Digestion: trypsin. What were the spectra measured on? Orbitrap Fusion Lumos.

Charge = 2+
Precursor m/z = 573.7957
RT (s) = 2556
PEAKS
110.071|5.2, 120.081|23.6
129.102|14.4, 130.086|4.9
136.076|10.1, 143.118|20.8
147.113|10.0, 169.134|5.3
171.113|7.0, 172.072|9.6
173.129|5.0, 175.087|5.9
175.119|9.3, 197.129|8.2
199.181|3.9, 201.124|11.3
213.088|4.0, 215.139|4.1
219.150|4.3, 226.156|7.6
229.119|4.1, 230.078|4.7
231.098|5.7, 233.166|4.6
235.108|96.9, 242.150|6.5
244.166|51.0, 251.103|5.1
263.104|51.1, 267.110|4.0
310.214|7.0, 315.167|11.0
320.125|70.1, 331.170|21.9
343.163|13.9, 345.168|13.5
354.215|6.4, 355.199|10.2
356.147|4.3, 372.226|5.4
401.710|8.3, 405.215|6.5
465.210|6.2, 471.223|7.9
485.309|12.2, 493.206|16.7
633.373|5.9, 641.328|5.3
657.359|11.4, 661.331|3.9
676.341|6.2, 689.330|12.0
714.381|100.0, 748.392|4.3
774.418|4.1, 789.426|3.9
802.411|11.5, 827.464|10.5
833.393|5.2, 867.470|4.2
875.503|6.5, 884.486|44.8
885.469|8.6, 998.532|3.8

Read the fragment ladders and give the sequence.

Precursor m/z 573.7957 at 2+ works out to 1145.577 Da neutral mass.

Reading the y ions from the C-terminus, with water plus a proton (19.018) as the start:
y1 147.113: +128.095 = K
y2 244.166: +97.053 = P
y3 372.226: +128.060 = Q
y4 485.309: +113.083 = L/I
y6 657.359: +172.050 = a gap that fits D + G (order open)
y7 714.381: +57.022 = G
y8 827.464: +113.083 = L/I
y9 884.486: +57.022 = G
What remains between the final y ion and the whole peptide (MH+)? 262.10 = a gap that fits D + F, or M + M (order open)

b ions in order from the N-terminus, measured from a proton (1.007):
b2 263.104: +262.097 = a gap that fits D + F, or M + M (order open)
b3 320.125: +57.021 = G

Partial sequence: [gap 262.097]GLG[gap 172.050]LQPK. Leu and Ile weigh the same, so both are written L.

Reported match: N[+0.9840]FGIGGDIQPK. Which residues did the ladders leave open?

N[+0.9840]F accounts for the 262.097 gap (calc. 262.095).
GD accounts for the 172.050 gap (calc. 172.048).
The whole peptide comes to 1145.572 Da, against 1145.577 measured.

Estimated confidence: 98%
Peaks accounted for: y7 714.381; a2 235.108; b3 320.125; b2 263.104; y2 244.166; y9 884.486; immonium F 120.081; int. GI-CO 143.118; y1-H2O 129.102; int. IGGD 343.163; y4 485.309; y6 657.359; int. DI-CO 201.124; y8 827.464; y3-NH3 355.199; y1 147.113; y2-H2O 226.156; int. GI 171.113; int. IQ 242.150; y3-H2O 354.215; y3 372.226; y1-NH3 130.086; int. GGD 230.078; int. DI 229.119